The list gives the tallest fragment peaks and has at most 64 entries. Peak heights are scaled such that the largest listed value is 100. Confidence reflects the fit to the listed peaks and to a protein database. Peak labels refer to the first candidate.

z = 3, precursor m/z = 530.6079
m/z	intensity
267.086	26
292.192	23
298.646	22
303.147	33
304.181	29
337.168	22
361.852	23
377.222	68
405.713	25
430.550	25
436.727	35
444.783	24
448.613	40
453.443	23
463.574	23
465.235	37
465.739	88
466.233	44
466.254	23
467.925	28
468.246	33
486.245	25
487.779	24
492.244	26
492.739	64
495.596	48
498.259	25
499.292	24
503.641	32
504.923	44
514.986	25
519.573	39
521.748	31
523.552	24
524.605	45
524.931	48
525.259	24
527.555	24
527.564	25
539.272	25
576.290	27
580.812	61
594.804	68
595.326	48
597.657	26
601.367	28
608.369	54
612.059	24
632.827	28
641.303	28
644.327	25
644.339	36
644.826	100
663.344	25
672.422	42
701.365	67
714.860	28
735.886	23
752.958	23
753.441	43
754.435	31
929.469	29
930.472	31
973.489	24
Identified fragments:
  303.147 y2 +FH
  539.272 y4 +HV
  576.290 y9²⁺
  644.826 y10²⁺ +H
  701.365 y11²⁺ +L
  595.326 b5
  594.804 b10²⁺
  644.339 b11²⁺ +V
  524.605 precursor-H2O³⁺
  524.931 precursor-NH3³⁺
ID: STLHRPMDLHVFH (secure, 99%)
Modifications: none | Chemical formula: C71H108N22O18S | Precursor mass error: +5.4 ppm | Backbone bonds with an ion: 7 of 12 | Taxon: Mus musculus | Precursor neutral mass: 1588.802 Da | Residues the ladder does not order: S1-T2, P6-L9, F12-H13

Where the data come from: The biological material was derived from Mus musculus. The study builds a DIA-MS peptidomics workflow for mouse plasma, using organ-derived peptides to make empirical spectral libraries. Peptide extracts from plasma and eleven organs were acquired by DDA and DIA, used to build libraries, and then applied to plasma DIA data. Sample details: material: liver; extract: endogenous peptide extract. These peptides were analyzed without prior protease digestion. Instrument = timsTOF HT.